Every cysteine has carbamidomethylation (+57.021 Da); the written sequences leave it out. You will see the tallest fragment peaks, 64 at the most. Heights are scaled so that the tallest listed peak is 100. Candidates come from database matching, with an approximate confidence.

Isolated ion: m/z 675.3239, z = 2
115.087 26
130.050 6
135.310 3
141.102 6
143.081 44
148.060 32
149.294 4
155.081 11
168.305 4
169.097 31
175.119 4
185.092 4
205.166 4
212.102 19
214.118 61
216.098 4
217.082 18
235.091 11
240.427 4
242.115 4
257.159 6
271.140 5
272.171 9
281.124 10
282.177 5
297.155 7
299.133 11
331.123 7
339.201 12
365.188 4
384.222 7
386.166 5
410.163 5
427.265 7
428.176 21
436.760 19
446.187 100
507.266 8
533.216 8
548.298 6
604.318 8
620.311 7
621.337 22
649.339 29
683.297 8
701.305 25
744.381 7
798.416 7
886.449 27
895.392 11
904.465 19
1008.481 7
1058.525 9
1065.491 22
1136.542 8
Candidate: AAAAGLGHPASPGGSE
Confidence: 0.99
Other candidates: n/a
PTMs: none | Formula: C56H88N18O21 | Monoisotopic mass: 1348.6371 Da | Mass error: -2.9 ppm | Intensity explained: 76% | Cleavages seen: 11 of 15 | Protein's organism: Homo sapiens | Stretches of unproven order: G7-H8, P9-A10, P12-G13
Assignments: y1 (148.060); y2 (235.091); y5 (446.187); y6 (533.216); y8 (701.305); y10 (895.392); y11 (1008.481); y12 (1065.491); y13 (1136.542); b2 (143.081); b3 (214.118); b8 (649.339); b11 (904.465); b13 (1058.525); y1-H2O (130.050); y2-H2O (217.082); y4-H2O (331.123); y5-H2O (428.176); y8-H2O (683.297); b11-H2O (886.449); a2 (115.087); PA-CO internal (141.102); PG internal (155.081); PA internal (169.097); SP internal (185.092); PGG internal (212.102); SPG internal (242.115); AAAG internal (271.140); SPGG internal (299.133)

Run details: The biological material was derived from Homo sapiens. Fragment ions were generated by HCD.